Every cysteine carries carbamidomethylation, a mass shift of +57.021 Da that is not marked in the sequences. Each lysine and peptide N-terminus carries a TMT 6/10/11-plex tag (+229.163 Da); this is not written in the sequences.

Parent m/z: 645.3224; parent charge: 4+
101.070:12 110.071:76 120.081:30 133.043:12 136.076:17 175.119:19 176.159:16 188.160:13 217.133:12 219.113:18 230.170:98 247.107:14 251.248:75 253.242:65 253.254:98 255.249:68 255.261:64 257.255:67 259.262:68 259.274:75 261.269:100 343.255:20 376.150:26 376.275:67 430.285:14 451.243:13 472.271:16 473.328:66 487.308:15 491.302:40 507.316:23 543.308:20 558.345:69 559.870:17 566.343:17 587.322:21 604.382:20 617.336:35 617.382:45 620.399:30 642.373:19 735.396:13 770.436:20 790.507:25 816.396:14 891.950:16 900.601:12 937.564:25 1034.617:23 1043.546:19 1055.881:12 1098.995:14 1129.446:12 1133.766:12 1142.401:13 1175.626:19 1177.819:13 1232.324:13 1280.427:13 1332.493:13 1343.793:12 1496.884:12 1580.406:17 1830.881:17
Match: NQAVQMAAHMGFDPSCIDK - high, 90%
PTMs: only the fixed ones
Chemical formula: C104[13C]8H178N28[15N]2O33S3
Monoisotopic mass: 2577.2544 Da
Precursor error: +2.4 ppm
Cleavages seen: 8 of 18
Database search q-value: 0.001
From protein: Succinate--CoA ligase [ADP-forming] subunit beta, mitochondrial (MGAL_10B061959, A0A8B6DSZ3)
Position in protein: 225-243
Protein's organism: Mytilus galloprovincialis
Order not shown by the fragments: N1-Q2, M6-A8, H9-C16
Identified fragments: 101.070: immonium Q; 110.071: immonium H; 120.081: immonium F; 133.043: immonium C(cam); 230.170: whole tag; 376.275: y1+; 472.271: b2+; 491.302: y2+; 543.308: b3+; 604.382: y3+; 642.373: b4+; 770.436: b5+; 1043.546: b8+

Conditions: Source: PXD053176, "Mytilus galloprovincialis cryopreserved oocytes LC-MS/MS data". The biological material was derived from Mytilus galloprovincialis. The sample: material: oocytes; multiplexed conditions: seawater control, DMSO 1.5 M, ethylene glycol 1.5 M, each cryoprotectant with flash freezing or monitored slow freezing; fraction: 6. Digest: trypsin. Data were collected on LTQ Orbitrap Elite.